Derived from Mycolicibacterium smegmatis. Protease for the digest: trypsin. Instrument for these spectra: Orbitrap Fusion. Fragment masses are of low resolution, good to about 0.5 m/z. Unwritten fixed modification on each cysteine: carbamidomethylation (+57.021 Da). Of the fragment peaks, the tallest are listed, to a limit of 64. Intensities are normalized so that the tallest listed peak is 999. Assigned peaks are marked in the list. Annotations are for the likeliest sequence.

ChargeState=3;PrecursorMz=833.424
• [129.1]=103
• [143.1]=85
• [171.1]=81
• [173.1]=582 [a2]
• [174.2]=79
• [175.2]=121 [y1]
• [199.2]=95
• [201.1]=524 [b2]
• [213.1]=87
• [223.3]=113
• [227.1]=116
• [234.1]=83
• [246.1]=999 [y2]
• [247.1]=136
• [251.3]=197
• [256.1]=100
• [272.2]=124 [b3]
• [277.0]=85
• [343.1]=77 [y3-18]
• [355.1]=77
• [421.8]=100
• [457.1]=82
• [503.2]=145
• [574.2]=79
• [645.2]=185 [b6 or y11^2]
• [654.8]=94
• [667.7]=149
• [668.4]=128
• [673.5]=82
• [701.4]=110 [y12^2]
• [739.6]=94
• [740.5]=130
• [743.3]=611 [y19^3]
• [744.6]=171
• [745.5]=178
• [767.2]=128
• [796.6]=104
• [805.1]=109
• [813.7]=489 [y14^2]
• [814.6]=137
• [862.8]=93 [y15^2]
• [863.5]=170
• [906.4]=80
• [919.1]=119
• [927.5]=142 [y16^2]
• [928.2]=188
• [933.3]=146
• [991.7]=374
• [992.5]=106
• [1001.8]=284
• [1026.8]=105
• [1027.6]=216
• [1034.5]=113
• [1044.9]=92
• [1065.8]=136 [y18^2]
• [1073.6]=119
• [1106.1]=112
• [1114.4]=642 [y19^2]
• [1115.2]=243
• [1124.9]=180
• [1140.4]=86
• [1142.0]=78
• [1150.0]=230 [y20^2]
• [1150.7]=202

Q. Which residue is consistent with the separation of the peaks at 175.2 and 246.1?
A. That is a gap of 70.9, so it matches alanine (A) (residue mass 71.0).

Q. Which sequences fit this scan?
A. TVAPEFEVHSLHGYFLRPGDAR, probability 0.99